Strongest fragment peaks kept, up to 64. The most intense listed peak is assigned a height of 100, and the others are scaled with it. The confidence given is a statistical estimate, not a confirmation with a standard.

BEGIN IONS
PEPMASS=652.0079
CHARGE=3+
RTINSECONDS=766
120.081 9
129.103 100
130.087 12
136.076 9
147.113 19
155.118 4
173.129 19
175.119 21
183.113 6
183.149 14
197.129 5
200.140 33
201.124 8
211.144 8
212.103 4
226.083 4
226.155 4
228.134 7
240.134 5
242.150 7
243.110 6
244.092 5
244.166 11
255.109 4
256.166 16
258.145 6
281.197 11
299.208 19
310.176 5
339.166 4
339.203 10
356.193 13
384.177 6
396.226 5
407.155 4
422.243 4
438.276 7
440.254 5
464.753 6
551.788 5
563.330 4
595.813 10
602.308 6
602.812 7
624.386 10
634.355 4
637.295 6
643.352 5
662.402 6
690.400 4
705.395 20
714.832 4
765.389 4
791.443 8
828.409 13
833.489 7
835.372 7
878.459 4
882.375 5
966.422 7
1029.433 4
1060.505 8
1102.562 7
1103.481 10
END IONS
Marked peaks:
y1 +K 147.113
y8 966.422
y9 +H 1103.481
y14²⁺ 828.409
b2 +AK 200.140
b3 +V 299.208
y1-H2O 129.103
y1-NH3 130.087
y2-H2O 258.145
y12-NH3²⁺ 714.832
b2-NH3 183.113
b3-H2O 281.197
internal PLQ 339.203
internal PLQT 440.254
Match: AKVPLQTLHMTSENQEK
Probability: 0.90
Modified residues: none
Theoretical neutral mass: 1952.9990 Da
Bonds covered: 5 of 16
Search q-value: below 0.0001
From protein: Putative ATP-dependent RNA helicase DHX57 (DHX57, Q6P158)
Neutral mass: 1953.002 Da
Residues the ladder does not order: A1-K2, P4-L8, M10-E16

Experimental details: Sample from Homo sapiens. The sample: strain: Panc-1; material: pancreatic ductal adenocarcinoma cells; treatment: pull-down with bait Flag-PAI-1; extract: anti-Flag immunoprecipitate. The enzyme used for digestion was trypsin. The measurements used Q Exactive Plus as the mass spectrometer and HCD for fragmentation.